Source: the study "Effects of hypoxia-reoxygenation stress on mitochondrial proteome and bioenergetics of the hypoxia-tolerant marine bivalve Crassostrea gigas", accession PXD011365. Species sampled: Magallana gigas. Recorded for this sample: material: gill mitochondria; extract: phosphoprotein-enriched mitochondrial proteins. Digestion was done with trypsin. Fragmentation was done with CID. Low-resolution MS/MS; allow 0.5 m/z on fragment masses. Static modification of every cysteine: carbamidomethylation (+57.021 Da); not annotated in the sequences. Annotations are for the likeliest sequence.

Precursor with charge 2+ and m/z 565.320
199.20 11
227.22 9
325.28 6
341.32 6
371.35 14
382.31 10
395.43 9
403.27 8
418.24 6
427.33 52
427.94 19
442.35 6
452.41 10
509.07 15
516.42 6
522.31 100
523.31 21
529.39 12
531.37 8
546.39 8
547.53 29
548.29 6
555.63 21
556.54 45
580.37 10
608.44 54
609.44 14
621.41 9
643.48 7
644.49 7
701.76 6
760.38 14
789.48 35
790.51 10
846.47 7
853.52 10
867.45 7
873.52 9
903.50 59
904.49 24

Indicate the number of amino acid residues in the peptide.
11 residues long.

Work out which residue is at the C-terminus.
Arginine, R.

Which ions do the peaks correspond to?
- 199.20: a2
- 227.22: b2
- 341.32: b4
- 395.43: y7++
- 452.41: y9++
- 509.07: y10++
- 522.31: y4
- 523.31: y4 13C
- 556.54: precursor-H2O++
- 580.37: a7
- 608.44: b7
- 609.44: b7 13C
- 621.41: y5
- 789.48: y7
- 790.51: y7 13C
- 846.47: y8
- 903.50: y9
- 904.49: y9 13C

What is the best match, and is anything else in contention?
LLGGPAVPYSR
Confidence in the match: 99%

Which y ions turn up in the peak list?
y4, y5, y7, y8, y9 and y10.

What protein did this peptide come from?
E3 ubiquitin-protein ligase (A0A8W8I3A7), residues 476 to 486 (other genes whose proteins hold it: 2).